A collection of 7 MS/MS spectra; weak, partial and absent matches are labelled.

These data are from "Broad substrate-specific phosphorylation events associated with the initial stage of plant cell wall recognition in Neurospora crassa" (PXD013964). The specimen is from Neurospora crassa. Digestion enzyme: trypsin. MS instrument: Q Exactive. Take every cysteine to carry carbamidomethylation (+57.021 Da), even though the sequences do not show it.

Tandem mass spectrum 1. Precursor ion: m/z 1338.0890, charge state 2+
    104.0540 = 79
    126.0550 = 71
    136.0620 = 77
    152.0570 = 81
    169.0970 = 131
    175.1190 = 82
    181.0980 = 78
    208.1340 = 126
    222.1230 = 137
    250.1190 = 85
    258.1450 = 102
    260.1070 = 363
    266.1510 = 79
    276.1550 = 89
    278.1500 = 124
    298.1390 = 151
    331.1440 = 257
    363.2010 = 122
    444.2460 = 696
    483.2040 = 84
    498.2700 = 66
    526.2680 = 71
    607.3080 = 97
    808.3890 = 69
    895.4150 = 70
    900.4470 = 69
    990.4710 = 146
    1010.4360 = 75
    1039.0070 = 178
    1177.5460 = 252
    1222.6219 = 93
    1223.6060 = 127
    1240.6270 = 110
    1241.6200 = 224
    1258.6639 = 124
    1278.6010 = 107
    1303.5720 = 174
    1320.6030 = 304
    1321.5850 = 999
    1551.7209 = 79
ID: MQAST[Phospho]PPPAYSSVTPNASSNYPAEK
Estimated probability: 0.70
Alternatives: MQAS[Phospho]TPPPAYSSVTPNASSNYPAEK 0.25
The site of the modification is ambiguous.
Protein match: Fso1 (so, Q7SDK1)
Location: 420-444
Precursor neutral mass: 2674.163 Da
Peak assignments for the first candidate:
| m/z | ion |
|---|---|
| 104.05 | imm(M) |
| 169.10 | internal PA |
| 258.15 | y2-H2O |
| 260.11 | b2 |
| 266.15 | internal PPA |
| 276.16 | y2 |
| 298.14 | internal PAE |
| 331.14 | b3 |
| 363.20 | internal PPPA |
| 444.25 | y4 |
| 526.27 | internal PPPAY |
| 607.31 | y5 |
| 808.39 | y7 |
| 895.42 | y8 |
| 990.47 | y19++ |
| 1039.01 | y20++ |
| 1177.55 | y11 |
| 1278.60 | y12 |
| 1551.72 | y15 |

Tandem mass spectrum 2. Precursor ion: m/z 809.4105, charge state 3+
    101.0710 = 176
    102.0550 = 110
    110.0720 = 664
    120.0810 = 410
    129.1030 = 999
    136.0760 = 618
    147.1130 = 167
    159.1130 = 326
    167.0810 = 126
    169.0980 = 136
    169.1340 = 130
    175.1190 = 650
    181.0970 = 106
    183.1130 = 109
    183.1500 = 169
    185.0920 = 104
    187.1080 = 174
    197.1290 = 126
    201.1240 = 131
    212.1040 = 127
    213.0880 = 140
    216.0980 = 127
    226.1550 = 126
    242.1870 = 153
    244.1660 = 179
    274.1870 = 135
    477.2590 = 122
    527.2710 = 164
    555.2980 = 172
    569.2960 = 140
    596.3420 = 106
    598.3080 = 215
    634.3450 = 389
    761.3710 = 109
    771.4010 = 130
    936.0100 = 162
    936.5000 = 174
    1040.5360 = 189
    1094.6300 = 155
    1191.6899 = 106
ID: YQQRPAQVS[Phospho]PPPLLHPQPHR
Estimated probability: 0.90
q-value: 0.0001
Protein match: UPF0132 domain-containing protein (NCU04413, Q7RZ61)
Location: 46-65
Precursor neutral mass: 2425.210 Da
Peak assignments:
| m/z | ion |
|---|---|
| 101.07 | imm(Q) |
| 110.07 | imm(H) |
| 136.08 | imm(Y) |
| 175.12 | y1 |
| 477.26 | b8-H2O++ |
| 569.30 | b10-H3PO4++ |
| 596.34 | y10++ |
| 634.35 | y5 |
| 771.40 | y6 |
| 1040.54 | b9-H3PO4 |
| 1094.63 | y9 |
| 1191.69 | y10 |

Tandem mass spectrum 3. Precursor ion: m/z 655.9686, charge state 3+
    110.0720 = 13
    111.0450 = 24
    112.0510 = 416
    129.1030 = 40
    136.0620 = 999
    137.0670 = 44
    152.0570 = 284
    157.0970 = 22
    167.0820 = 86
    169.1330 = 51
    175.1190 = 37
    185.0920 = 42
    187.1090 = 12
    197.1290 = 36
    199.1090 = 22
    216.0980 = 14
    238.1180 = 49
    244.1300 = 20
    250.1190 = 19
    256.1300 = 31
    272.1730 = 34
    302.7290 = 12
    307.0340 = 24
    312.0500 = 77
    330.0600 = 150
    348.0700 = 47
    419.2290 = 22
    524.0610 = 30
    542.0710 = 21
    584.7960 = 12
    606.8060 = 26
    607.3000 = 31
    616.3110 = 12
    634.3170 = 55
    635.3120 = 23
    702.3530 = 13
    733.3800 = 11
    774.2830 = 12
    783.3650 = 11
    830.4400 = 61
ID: TPSVGNSSAPS[Phospho]APVSQTNGK
Estimated probability: 0.35
Alternatives: TPSVGNSS[Phospho]APSAPVSQTNGK 0.25; TPS[Phospho]VGNSSAPSAPVSQTNGK 0.10; TPSVGNS[Phospho]SAPSAPVSQTNGK 0.10
The site of the modification is ambiguous.
Protein match: polynucleotide adenylyltransferase (NCU00538, Q7SDK6)
Location: 963-982
Precursor neutral mass: 1964.884 Da
Peak assignments for the first candidate:
| m/z | ion |
|---|---|
| 129.10 | y1-H2O |
| 187.11 | y2-NH3 |
| 199.11 | b2 |
| 419.23 | y4 |
| 616.31 | y6-H2O |
| 634.32 | y6 |
| 733.38 | y7 |
| 783.37 | b9-H2O |
| 830.44 | y8 |

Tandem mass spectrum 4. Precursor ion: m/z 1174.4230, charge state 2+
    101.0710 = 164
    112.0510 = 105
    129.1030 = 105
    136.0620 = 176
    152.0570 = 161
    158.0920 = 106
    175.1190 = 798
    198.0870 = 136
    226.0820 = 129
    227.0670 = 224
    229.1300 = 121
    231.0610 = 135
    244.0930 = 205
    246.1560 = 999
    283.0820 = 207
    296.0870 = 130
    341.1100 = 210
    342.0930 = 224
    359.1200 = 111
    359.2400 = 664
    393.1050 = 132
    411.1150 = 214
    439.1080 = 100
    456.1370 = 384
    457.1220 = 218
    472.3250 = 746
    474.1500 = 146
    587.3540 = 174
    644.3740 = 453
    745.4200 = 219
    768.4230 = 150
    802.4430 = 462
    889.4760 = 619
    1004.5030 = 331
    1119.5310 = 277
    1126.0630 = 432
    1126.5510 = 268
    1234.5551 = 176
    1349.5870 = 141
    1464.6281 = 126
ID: QDDDQS[Phospho]DDDDDDSGTGDIIAR
Estimated probability: 0.99
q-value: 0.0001
Protein match: MMS19 nucleotide excision repair protein (NCU00964, Q7SGF8)
Location: 57-77
Precursor neutral mass: 2346.831 Da
Peak assignments:
| m/z | ion |
|---|---|
| 101.07 | a1 |
| 158.09 | y1-NH3 |
| 175.12 | y1 |
| 226.08 | b2-H2O |
| 227.07 | b2-NH3 |
| 229.13 | y2-NH3 |
| 231.06 | internal DD |
| 244.09 | b2 |
| 246.16 | y2 |
| 341.11 | b3-H2O |
| 342.09 | b3-NH3 |
| 359.12 | b3 |
| 359.24 | y3 |
| 456.14 | b4-H2O |
| 457.12 | b4-NH3 |
| 472.33 | y4 |
| 474.15 | b4 |
| 587.35 | y5 |
| 644.37 | y6 |
| 745.42 | y7 |
| 802.44 | y8 |
| 889.48 | y9 |
| 1004.50 | y10 |
| 1119.53 | y11 |
| 1234.56 | y12 |
| 1349.59 | y13 |

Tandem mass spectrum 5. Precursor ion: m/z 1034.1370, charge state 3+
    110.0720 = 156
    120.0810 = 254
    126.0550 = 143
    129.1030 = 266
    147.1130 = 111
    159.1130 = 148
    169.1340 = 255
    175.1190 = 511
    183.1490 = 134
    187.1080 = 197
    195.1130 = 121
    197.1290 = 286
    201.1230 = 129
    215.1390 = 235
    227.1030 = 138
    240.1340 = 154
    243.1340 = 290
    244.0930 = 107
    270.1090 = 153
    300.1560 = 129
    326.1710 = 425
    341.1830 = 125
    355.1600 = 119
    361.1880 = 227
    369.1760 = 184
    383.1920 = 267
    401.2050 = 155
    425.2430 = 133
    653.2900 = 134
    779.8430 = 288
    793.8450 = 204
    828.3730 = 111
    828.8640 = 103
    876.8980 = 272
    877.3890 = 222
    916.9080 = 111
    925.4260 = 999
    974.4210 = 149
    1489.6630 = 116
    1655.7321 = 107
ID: IEGTVNDPVEVPPPS[Phospho]PSHGSYHWTFDR
Estimated probability: 0.85
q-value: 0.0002
Protein match: Succinate dehydrogenase [ubiquinone] cytochrome b small subunit, mitochondrial (B18P24.060, Q7SGY6)
Location: 46-72
Precursor neutral mass: 3099.389 Da
Peak assignments:
| m/z | ion |
|---|---|
| 110.07 | imm(H) |
| 120.08 | imm(F) |
| 169.13 | internal PV-CO |
| 175.12 | y1 |
| 195.11 | internal PP |
| 197.13 | internal PV |
| 201.12 | internal TV |
| 215.14 | a2 |
| 243.13 | b2 |
| 300.16 | b3 |
| 326.17 | internal PVE |
| 383.19 | b4-H2O |
| 401.21 | b4 |
| 425.24 | internal PVEV |
| 653.29 | y10++ |
| 779.84 | y13-H3PO4++ |
| 828.37 | y14-H3PO4++ |
| 876.90 | y15-H3PO4++ |
| 925.43 | y16-H3PO4++ |
| 974.42 | y16++ |
| 1489.66 | y12 |
| 1655.73 | y14-H3PO4 |

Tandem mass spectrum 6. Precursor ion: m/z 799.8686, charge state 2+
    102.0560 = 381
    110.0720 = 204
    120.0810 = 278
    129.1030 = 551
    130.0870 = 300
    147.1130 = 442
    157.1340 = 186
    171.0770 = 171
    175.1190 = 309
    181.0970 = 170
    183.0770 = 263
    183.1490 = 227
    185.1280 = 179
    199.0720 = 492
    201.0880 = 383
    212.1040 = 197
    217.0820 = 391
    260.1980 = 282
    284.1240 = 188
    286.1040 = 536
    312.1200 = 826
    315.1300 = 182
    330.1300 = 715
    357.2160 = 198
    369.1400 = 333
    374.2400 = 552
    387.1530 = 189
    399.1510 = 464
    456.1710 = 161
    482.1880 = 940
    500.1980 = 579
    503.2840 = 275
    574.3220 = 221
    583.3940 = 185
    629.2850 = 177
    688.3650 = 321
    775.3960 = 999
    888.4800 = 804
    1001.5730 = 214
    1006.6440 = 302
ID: [Acetyl]-ASES[Phospho]TILSNAENLK
Estimated probability: 0.85
Alternatives: [Acetyl]-ASEST[Phospho]ILSNAENLK 0.10
The site of the modification is ambiguous.
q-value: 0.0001
Protein match: Glutamine synthetase (gln-1, Q86ZF9)
Location: 2-15
Precursor neutral mass: 1597.723 Da
Peak assignments for the first candidate:
| m/z | ion |
|---|---|
| 102.06 | imm(E) |
| 129.10 | y1-H2O |
| 130.09 | y1-NH3 |
| 147.11 | y1 |
| 183.08 | b2-H2O |
| 199.07 | internal SE-H2O |
| 201.09 | b2 |
| 217.08 | internal SE |
| 260.20 | y2 |
| 312.12 | b3-H2O |
| 315.13 | internal NAE |
| 330.13 | b3 |
| 357.22 | y3-NH3 |
| 374.24 | y3 |
| 399.15 | b4-H3PO4 |
| 500.20 | b5-H3PO4 |
| 503.28 | y4 |
| 574.32 | y5 |
| 688.37 | y6 |
| 775.40 | y7 |
| 888.48 | y8 |
| 1001.57 | y9 |

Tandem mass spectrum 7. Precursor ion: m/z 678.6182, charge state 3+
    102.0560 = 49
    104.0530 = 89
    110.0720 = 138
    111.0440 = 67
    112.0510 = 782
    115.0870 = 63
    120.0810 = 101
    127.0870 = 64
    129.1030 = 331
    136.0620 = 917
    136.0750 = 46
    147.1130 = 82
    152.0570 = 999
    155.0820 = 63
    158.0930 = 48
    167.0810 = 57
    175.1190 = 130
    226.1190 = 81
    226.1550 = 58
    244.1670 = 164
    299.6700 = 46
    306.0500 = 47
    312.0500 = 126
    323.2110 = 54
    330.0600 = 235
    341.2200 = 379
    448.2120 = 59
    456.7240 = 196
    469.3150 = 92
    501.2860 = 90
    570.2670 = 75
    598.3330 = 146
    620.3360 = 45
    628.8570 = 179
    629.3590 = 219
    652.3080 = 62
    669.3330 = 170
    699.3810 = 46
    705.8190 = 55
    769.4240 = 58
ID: QRTDS[Phospho]VMS[Phospho]AENADKPPK
Estimated probability: 0.60
Alternatives: QRT[Phospho]DSVMS[Phospho]AENADKPPK 0.30
The site of the modification is ambiguous.
Protein match: Uncharacterized protein (NCU07003, Q7SAE8)
Location: 121-137
Precursor neutral mass: 2032.833 Da
Peak assignments for the first candidate:
| m/z | ion |
|---|---|
| 102.06 | imm(E) |
| 104.05 | imm(M) |
| 129.10 | y1-H2O |
| 147.11 | y1 |
| 226.16 | y2-H2O |
| 244.17 | y2 |
| 323.21 | y3-H2O |
| 341.22 | y3 |
| 469.32 | y4 |
| 570.27 | b5-H3PO4 |
| 669.33 | b6-H3PO4 |
| 769.42 | y7 |